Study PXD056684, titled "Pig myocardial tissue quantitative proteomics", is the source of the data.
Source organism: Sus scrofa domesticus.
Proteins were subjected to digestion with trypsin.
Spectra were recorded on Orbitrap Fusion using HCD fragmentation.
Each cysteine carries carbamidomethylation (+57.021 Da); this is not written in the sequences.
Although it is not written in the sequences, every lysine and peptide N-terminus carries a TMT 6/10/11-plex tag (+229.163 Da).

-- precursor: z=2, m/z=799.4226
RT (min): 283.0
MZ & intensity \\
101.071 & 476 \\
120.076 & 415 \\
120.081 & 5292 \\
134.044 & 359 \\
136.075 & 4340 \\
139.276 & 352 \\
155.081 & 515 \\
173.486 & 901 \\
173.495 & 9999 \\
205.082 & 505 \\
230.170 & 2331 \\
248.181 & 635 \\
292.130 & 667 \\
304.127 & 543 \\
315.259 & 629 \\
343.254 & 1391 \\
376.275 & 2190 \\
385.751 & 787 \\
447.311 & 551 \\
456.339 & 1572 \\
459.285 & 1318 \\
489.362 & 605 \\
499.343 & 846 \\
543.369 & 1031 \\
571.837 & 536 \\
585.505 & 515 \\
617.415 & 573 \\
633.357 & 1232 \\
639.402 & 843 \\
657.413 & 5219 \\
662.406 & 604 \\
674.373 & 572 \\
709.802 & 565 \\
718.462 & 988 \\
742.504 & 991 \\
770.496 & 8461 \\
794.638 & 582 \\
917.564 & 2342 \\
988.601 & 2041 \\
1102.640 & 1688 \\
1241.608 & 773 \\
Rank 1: LLSNLFANYAGAD (confidence 99%)
Mods: only the fixed ones | Calculated mass: 1596.8351 Da | Bond coverage: 10 of 12 | Measured neutral mass: 1596.831 Da | Cleavage: one end was not made by the enzyme | Order taken from the database: Y9-G11
Fragment matches:
ion	m/z
imm F	120.081
y1	134.044
imm Y	136.075
y2	205.082
intact tag	230.170
int YAG	292.130
a1	315.259
b1	343.254
b2	456.339
b3	543.369
b4-H2O	639.402
b4	657.413
a5	742.504
b5	770.496
b6	917.564
b7	988.601
b8	1102.640